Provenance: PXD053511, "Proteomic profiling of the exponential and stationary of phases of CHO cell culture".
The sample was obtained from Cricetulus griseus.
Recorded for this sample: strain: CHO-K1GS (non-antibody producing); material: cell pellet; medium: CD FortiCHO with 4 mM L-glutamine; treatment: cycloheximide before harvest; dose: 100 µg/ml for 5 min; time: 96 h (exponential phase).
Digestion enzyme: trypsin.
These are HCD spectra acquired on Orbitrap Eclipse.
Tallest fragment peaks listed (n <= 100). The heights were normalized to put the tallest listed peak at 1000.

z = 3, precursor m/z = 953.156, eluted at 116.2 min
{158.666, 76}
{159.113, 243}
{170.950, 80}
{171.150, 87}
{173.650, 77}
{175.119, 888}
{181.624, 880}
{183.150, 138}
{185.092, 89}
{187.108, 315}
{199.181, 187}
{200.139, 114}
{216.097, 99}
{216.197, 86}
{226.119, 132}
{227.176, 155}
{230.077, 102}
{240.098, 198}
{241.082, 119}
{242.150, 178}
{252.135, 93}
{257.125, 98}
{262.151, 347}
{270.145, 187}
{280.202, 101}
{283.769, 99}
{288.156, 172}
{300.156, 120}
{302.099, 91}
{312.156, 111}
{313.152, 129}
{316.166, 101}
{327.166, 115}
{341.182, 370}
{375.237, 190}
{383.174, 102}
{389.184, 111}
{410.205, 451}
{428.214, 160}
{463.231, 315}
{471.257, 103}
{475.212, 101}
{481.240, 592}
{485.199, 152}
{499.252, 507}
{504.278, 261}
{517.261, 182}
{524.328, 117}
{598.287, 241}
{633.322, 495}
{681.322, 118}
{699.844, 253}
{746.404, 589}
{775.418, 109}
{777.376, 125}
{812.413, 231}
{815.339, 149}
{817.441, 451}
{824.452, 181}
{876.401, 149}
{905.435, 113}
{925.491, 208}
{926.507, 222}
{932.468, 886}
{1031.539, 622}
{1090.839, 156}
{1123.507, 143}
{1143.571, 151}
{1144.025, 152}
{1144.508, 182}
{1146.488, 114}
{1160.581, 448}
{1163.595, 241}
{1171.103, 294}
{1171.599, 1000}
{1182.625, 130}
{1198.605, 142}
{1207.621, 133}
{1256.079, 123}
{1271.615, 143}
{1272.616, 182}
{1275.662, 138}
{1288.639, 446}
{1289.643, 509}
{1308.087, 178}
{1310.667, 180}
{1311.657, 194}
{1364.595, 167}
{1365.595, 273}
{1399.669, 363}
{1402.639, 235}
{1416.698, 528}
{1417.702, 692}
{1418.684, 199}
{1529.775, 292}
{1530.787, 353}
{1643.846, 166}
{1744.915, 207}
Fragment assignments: 175.119: y1, 932.468: y8, 1417.702: y12 13C, 1031.539: y9, 746.404: y6, 1416.698: y12, 1289.643: y11 13C, 499.252: b6-H2O, 633.322: y5, 817.441: y7, 1160.581: y10, 1288.639: y11, 341.182: b4-H2O, 1399.669: y12-NH3, 1530.787: y13 13C, 262.151: y2, 187.108: b2, 1171.103: y21++, 1529.775: y13, 504.278: y4, 699.844: y12-H2O++, 159.113: a2, 598.287: int. PGSENL, 375.237: y3, 199.181: int. LI-CO, 270.145: b3-H2O, 517.261: b6, 1272.616: y11-NH3 13C, 1310.667: b14-H2O, 242.150: int. IQ, 288.156: b3, 428.214: b5-H2O, 227.176: int. LI, 485.199: int. PGSEN, 1271.615: y11-NH3, 226.119: int. APG, 313.152: int. SAPG, 300.156: int. DAL, 327.166: int. ASAP, 257.125: int. QQ
Top candidate: SVTASAPGSENLTLIQQEVDALEELSR (0.99)
Chemical formula: C120H201N33O47
Theoretical neutral mass: 2856.4353 Da
Share of listed intensity explained: 55%
Cleavages seen: 16 of 26
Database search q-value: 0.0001